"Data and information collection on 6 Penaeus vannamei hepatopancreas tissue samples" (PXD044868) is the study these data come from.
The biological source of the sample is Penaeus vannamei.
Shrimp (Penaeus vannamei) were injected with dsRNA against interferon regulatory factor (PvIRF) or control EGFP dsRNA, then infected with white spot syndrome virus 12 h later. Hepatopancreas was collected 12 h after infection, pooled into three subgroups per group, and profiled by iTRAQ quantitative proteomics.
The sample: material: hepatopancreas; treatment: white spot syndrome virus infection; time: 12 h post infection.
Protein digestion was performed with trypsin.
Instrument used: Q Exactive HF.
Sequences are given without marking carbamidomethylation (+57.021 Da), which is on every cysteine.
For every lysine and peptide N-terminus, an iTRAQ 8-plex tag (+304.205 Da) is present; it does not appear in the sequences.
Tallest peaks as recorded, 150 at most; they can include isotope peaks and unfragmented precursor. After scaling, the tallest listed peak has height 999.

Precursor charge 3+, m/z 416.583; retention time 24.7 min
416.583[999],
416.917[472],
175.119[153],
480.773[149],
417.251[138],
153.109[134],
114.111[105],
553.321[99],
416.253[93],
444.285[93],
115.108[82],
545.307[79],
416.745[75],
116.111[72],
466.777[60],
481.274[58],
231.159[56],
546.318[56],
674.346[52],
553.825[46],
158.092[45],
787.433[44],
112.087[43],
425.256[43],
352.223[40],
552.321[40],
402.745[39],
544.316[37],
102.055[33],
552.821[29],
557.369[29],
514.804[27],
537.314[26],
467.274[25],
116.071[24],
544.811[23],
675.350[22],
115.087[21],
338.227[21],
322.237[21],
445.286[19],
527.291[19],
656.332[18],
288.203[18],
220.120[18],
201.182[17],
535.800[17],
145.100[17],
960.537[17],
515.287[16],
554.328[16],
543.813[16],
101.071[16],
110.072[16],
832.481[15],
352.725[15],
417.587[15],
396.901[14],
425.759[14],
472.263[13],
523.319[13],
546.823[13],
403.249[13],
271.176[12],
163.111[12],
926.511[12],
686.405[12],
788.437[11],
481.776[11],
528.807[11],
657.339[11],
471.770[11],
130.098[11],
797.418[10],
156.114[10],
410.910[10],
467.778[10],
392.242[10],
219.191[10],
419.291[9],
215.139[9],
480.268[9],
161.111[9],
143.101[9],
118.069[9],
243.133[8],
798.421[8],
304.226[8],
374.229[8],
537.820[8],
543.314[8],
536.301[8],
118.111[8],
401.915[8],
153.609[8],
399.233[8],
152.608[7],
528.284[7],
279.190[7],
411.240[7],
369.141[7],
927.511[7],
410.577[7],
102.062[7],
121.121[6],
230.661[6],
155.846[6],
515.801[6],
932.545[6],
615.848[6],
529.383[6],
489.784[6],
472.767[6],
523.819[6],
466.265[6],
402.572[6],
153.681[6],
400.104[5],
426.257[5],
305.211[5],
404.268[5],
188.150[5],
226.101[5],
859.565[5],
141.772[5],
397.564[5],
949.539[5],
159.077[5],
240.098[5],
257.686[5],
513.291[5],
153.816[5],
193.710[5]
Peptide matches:
- RLEEQLR (very high)
Calculated monoisotopic mass: 1246.7300 Da; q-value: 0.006; Protein: Moesin/ezrin/radixin homolog 1 (C7M84_016573, A0A3R7PAT7); Location: 466-472; Neutral mass: 1246.727 Da
Peak annotations: 175.119 [y1] | 288.203 [y2] | 545.307 [y4] | 674.346 [y5] | 787.433 [y6] | 231.159 [b1^2] | 352.223 [b3^2] | 832.481 [b4] | 960.537 [b5] | 480.773 [b5^2] | 537.314 [b6^2] | 158.092 [y1-NH3] | 271.176 [y2-NH3] | 399.233 [y3-NH3] | 527.291 [y4-H2O] | 528.284 [y4-NH3] | 656.332 [y5-H2O] | 557.369 [b2-NH3] | 279.190 [b2-NH3^2] | 686.405 [b3-NH3] | 471.770 [b5-H2O^2] | 472.263 [b5-NH3^2] | 528.807 [b6-NH3^2] | 932.545 [a5] | 410.577 [parent-H2O^3] | 410.910 [parent-NH3^3] | 416.583 [parent^3] | 215.139 [internal LE-CO] | 243.133 [internal LE] | 101.071 [Q immonium] | 102.055 [E immonium] | 112.087 [R-NH3 immonium] | 305.211 [intact tag] | 114.111 [tag reporter] | 115.108 [tag reporter] | 116.111 [tag reporter] | 118.111 [tag reporter] | 121.121 [tag reporter] | 352.725 [b3^2 iso1] | 416.917 [parent^3 iso1] | 417.251 [parent^3 iso2] | 417.587 [parent^3 iso3] | 472.767 [b5-NH3^2 iso1] | 481.274 [b5^2 iso1] | 481.776 [b5^2 iso2] | 537.820 [b6^2 iso1] | 657.339 [y5-H2O iso1] | 675.350 [y5 iso1] | 788.437 [y6 iso1]